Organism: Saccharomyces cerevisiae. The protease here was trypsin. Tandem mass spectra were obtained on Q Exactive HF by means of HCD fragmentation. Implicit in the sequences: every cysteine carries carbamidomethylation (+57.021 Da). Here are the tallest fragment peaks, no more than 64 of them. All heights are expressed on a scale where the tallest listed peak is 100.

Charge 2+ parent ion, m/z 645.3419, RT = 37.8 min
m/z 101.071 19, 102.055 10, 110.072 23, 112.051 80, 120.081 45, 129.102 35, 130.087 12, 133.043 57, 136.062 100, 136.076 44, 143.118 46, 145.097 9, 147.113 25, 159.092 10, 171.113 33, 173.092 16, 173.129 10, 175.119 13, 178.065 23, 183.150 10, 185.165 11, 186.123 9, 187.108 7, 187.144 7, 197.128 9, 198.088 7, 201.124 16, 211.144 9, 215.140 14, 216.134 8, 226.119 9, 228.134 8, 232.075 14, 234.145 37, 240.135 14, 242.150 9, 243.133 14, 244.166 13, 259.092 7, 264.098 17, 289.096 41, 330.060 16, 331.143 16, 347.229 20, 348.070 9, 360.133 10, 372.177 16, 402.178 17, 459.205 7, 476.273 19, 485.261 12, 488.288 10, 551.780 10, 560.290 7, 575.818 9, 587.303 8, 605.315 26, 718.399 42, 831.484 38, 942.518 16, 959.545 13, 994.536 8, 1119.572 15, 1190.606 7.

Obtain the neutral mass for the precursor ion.
The expression (m/z − 1.00728) × 2 evaluates to 1288.669 Da.

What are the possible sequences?
  VACQLLEEISK [firm]

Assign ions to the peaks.
101.071 Q immonium, 102.055 E immonium, 129.102 y1-H2O, 130.087 y1-NH3, 133.043 C(cam) immonium, 143.118 a2, 147.113 y1, 171.113 b2, 216.134 y2-H2O, 234.145 y2, 331.143 b3, 347.229 y3, 360.133 ACQ internal, 372.177 LEE internal, 402.178 CQL internal, 459.205 b4, 476.273 y4, 485.261 LLEE internal, 551.780 y9-NH3^2, 560.290 y9^2, 587.303 y5-H2O, 605.315 y5, 718.399 y6, 831.484 y7, 942.518 y8-NH3, 959.545 y8, 1119.572 y9, 1190.606 y10

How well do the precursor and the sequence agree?
Against the calculated m/z of 645.3421, the error is -0.3 ppm.

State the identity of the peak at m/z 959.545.
That's y8 at m/z 959.545, in other words the last 8 residues (QLLEEISK), charge 1+.

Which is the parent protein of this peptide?
rRNA processing protein RCL1 (RCL1, Q08096), residues 275 to 285.